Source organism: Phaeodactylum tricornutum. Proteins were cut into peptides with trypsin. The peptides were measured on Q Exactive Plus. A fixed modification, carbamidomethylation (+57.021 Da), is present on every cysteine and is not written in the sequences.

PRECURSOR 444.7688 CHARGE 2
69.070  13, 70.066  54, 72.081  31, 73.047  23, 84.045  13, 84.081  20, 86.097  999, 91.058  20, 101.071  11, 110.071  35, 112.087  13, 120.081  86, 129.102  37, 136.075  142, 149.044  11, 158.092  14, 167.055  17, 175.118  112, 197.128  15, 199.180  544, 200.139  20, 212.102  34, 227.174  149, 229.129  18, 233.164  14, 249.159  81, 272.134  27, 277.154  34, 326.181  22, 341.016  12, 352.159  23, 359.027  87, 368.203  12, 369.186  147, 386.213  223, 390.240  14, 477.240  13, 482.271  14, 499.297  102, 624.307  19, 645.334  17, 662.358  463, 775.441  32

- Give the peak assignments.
  175.118 y_1 | 386.213 y_3 | 499.297 y_4 | 662.358 y_5 | 775.441 y_6 | 227.174 b_2 | 390.240 b_3 | 158.092 y_1-NH3 | 272.134 y_2-NH3 | 368.203 y_3-H2O | 369.186 y_3-NH3 | 482.271 y_4-NH3 | 645.334 y_5-NH3 | 199.180 a_2 | 212.102 internal PN | 249.159 internal IY-CO | 277.154 internal IY | 70.066 P immonium | 86.097 L/I immonium | 112.087 R-NH3 immonium | 136.075 Y immonium

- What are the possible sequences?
  1. LIYLPNR 99%

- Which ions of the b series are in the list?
  b2 and b3.

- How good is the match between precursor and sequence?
  theoretical_mz=444.7687; error=+0.2 ppm.

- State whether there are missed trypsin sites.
  Count: 0.

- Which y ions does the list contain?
  y1, y3, y4, y5 and y6.